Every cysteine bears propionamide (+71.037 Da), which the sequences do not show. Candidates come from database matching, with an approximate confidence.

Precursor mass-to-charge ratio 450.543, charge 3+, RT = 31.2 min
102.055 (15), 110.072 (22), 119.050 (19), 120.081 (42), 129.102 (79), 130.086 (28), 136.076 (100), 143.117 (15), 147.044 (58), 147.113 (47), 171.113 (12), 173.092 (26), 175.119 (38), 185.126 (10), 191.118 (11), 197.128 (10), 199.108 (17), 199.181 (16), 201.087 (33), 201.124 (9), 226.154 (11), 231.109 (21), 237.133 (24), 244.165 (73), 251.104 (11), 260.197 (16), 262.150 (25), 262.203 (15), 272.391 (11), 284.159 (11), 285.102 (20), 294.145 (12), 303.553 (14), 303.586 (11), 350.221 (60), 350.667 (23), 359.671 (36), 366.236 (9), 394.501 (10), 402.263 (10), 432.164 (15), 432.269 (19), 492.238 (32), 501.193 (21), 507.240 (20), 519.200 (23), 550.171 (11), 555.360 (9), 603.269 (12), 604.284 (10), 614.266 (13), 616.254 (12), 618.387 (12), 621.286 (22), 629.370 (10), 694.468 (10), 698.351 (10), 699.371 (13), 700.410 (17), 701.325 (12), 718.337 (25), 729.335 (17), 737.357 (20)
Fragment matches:
102.06,immonium E
110.07,immonium H
120.08,immonium F
175.12,y(1)+
251.10,b(4)-H2O++
262.15,y(2)+
285.10,b(2)+
350.67,y(6)-H2O++
359.67,y(6)++
432.16,b(3)+
492.24,y(4)+
501.19,b(4)-H2O+
519.20,b(4)+
603.27,y(5)-H2O+
614.27,b(5)-H2O+
621.29,y(5)+
718.34,y(6)+
729.34,b(6)+
Interpretation: M(+15.99)HFSIPETESR
Match probability: 99%
Could also be: none
Mods: oxidation on M1; Chemical formula: C57H88N16O20S; Bond coverage: 8 of 10; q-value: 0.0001; Neutral mass: 1348.607 Da; Residues the ladder does not order: M1-H2, T8-E9

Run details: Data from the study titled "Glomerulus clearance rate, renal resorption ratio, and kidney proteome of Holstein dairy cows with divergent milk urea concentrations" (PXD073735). Sample: Bos taurus. Recorded for this sample: strain: German Holstein; material: kidney cortex and medulla; medium: total mixed ration, 15% crude protein. Digestion protease: trypsin. The instrument used was Q Exactive HF.